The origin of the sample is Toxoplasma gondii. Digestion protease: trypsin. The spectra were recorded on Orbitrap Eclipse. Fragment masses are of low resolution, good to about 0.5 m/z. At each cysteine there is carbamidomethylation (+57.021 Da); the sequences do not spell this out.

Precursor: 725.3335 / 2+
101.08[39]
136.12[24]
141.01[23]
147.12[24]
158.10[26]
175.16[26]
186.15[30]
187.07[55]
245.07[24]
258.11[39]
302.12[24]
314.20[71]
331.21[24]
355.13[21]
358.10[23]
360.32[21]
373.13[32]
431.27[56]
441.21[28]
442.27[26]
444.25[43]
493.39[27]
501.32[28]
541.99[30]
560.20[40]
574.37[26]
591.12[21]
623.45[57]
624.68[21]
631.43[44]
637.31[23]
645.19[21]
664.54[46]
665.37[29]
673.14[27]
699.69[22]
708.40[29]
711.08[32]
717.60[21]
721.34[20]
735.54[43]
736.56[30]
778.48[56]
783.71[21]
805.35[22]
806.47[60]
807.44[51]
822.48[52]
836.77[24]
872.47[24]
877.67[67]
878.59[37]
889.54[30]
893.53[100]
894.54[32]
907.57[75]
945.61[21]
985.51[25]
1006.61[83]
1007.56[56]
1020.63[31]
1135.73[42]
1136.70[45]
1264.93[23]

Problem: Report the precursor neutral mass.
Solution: Taking the proton mass 1.00728 off the m/z and then multiplying by 2 gives 1448.652 Da.

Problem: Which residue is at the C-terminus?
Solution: Arginine, symbol R.

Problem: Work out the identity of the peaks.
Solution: 175.16 [y1 +R] | 637.31 [y5] | 708.40 [y6 +A] | 822.48 [y7 +N] | 893.53 [y8 +A] | 1006.61 [y9 +L] | 187.07 [b2 +AD] | 258.11 [b3 +A] | 373.13 [b4 +D] | 444.25 [b5 +A] | 158.10 [y1-NH3] | 805.35 [y7-NH3] | 355.13 [b4-H2O] | 894.54 [y8 isotope] | 1007.56 [y9 isotope]

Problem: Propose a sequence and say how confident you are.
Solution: ADADALANAADFER - 99%

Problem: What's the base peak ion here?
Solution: The ion y8 accounts for m/z 893.53: the last 8 residues (ANAADFER), charge 1+.

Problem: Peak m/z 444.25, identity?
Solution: m/z 444.25 represents b5, namely the first 5 residues (ADADA), charge 1+.

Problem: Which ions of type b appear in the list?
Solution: b2, b3, b4 and b5.